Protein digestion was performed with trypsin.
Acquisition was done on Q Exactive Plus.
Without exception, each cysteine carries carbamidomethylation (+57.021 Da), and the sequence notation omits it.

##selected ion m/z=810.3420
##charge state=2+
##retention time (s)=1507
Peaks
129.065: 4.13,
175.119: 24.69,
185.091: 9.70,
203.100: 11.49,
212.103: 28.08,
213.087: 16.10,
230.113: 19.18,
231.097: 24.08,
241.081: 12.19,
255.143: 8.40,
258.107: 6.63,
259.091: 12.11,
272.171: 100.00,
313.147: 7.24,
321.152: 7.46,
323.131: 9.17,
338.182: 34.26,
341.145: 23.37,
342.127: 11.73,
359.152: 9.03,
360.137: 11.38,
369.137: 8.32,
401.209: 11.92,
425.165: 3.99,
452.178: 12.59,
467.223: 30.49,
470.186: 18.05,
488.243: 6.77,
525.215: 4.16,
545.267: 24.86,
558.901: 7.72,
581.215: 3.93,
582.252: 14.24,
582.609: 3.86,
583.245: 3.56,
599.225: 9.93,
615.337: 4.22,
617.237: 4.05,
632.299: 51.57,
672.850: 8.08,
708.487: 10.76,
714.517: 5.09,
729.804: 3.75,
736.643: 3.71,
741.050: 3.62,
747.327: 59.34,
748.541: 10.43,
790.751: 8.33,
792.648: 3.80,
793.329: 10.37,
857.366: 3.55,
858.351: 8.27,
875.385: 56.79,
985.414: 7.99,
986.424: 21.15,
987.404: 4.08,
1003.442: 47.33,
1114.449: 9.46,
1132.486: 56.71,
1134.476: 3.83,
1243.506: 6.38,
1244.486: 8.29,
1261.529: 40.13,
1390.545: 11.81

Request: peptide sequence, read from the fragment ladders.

The precursor, m/z 810.3420 with charge state 2+, has neutral mass 1618.669 Da.

y series read C-terminus first; origin at water plus a proton (19.018):
y1 175.119: +156.101 = R
y2 272.171: +97.052 = P
y3 401.209: +129.038 = E
y4 488.243: +87.034 = S
y5 545.267: +57.024 = G
y6 632.299: +87.032 = S
y7 747.327: +115.028 = D
y8 875.385: +128.058 = Q
y9 1003.442: +128.057 = Q
y10 1132.486: +129.044 = E
y11 1261.529: +129.043 = E
Gap between the last y ion and the whole peptide (MH+): 358.15 = an unassigned stretch

The b ions, taken from the N-terminus, build up from a proton (1.007):
b 129.065: +128.058 = a mass that would fit Q, or A + G
b 230.113: +101.048 = T
b 359.152: +129.039 = E
b 617.237: +258.085 = a mass that would fit E + E

These steps get as far as {128.058}TEEEQQDSGSEPR, leaving the gaps open.

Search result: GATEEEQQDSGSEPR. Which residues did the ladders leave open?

128.058: GA, 128.059 by calculation
Peptide mass: 1618.671 Da (calculated).

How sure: near certain
Ions assigned: y1 at 175.119; y2 at 272.171; y3 at 401.209; y4 at 488.243; y5 at 545.267; y6 at 632.299; y7 at 747.327; y8 at 875.385; y9 at 1003.442; y10 at 1132.486; y11 at 1261.529; b2 at 129.065; b3 at 230.113; b4 at 359.152; b6 at 617.237; y2-NH3 at 255.143; y8-H2O at 857.366; y8-NH3 at 858.351; y9-NH3 at 986.424; y11-H2O at 1243.506; y11-NH3 at 1244.486; b3-H2O at 212.103; b4-H2O at 341.145; b5-H2O at 470.186; b6-H2O at 599.225; int(TE-CO) at 203.100; int(TE-H2O) at 213.087; int(TE) at 231.097; int(EE-H2O) at 241.081; int(EQ) at 258.107; int(EE) at 259.091; int(TEE-H2O) at 342.127; int(TEE) at 360.137